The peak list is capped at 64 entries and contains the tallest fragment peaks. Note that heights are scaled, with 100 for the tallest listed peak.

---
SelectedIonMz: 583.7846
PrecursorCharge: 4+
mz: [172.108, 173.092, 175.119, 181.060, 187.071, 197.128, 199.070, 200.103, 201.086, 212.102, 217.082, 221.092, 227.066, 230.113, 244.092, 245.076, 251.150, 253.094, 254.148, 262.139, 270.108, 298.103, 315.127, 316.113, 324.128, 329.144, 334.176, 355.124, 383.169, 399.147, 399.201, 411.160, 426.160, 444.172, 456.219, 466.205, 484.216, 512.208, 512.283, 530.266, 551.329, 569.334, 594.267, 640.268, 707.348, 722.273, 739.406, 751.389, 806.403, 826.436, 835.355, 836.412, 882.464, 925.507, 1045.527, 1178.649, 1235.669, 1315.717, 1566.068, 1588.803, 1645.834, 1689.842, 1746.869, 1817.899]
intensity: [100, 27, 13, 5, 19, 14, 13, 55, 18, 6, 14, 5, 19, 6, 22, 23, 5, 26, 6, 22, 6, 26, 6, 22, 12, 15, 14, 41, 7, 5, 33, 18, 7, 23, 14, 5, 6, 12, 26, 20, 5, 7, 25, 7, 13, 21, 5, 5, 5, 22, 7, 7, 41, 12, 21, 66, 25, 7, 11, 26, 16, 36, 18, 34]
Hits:
1) (cam)-AAEDAGATSADHPGVVSNILHDK - 0.70
Neutral mass: 2331.109 Da
Explained peaks: 172.11 = a(2)+, 173.09 = int AT, 187.07 = int DA, 200.10 = b(2)+, 201.09 = int AE, 212.10 = int GAT-H2O, 217.08 = int ED-CO, 227.07 = int ED-H2O, 230.11 = int GAT, 244.09 = int DAG, 245.08 = int ED, 251.15 = int LH, 253.09 = int DH, 254.15 = int PGV, 262.14 = y(2)+, 298.10 = int AED-H2O, 315.13 = int DAGA, 316.11 = int AED, 324.13 = int ADH, 329.14 = b(3)+, 399.20 = y(3)+, 411.16 = int SADH, 426.16 = b(4)-H2O+, 444.17 = b(4)+, 512.28 = y(4)+, 530.27 = y(15)+++, 707.35 = y(13)-NH3++, 739.41 = y(6)+, 751.39 = y(14)++, 826.44 = y(7)+, 836.41 = y(16)-H2O++, 925.51 = y(8)+, 1178.65 = y(11)+, 1315.72 = y(12)+, 1588.80 = y(15)+, 1689.84 = y(16)+, 1817.90 = y(18)+

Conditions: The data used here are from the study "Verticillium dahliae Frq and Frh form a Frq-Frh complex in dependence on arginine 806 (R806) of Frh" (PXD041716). This one is from Verticillium dahliae JR2. Experimental condition: strain: JR2; material: mycelium; medium: simulated xylem medium; time: 2 days; extract: GFP pull-down eluate. Proteins were cut into peptides with trypsin. Mass spectrometer used: Q Exactive HF. Multiply charged fragments may be listed at their singly charged m/z, since the data were charge-deconvoluted.